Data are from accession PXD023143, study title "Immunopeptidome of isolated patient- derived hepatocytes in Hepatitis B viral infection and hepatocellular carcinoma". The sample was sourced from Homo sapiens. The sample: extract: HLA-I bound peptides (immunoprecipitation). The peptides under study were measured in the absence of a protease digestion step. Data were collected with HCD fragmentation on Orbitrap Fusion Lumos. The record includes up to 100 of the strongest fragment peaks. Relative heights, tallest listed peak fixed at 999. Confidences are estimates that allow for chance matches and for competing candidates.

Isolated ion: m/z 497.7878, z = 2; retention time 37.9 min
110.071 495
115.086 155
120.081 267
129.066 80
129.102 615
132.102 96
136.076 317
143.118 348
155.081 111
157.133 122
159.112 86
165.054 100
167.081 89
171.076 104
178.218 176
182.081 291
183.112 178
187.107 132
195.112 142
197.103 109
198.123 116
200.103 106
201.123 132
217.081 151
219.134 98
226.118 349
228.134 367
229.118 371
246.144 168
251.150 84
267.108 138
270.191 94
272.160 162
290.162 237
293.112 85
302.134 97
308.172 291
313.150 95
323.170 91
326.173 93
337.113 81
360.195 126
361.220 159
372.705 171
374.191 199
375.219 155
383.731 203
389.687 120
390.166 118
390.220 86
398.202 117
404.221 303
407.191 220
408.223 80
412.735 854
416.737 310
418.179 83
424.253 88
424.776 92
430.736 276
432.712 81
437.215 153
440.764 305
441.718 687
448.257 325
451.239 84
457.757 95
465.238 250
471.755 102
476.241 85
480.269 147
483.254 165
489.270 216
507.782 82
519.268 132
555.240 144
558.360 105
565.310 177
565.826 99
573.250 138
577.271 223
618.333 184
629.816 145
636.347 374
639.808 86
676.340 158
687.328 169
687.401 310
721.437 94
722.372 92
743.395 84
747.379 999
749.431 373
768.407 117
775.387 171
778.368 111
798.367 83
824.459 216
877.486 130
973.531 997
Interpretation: GLHEKALQV
ID confidence: 0.99
Mods: none
Precursor mass error: +0.3 ppm
Matched intensity: 31%
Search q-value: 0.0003
Organism: Homo sapiens
What each peak is:
412.735 y7++
110.071 imm(H)
636.347 b6
749.431 b7
229.118 y2-NH3
228.134 y2-H2O
143.118 a2
687.401 y6
404.221 y7-NH3++
308.172 b3
430.736 b8-NH3++
290.162 b3-H2O
824.459 y7
489.270 parent-NH3++
618.333 b6-H2O
565.310 b5
246.144 y2
375.219 b7++
437.215 b4
877.486 b8
558.360 y5
721.437 a7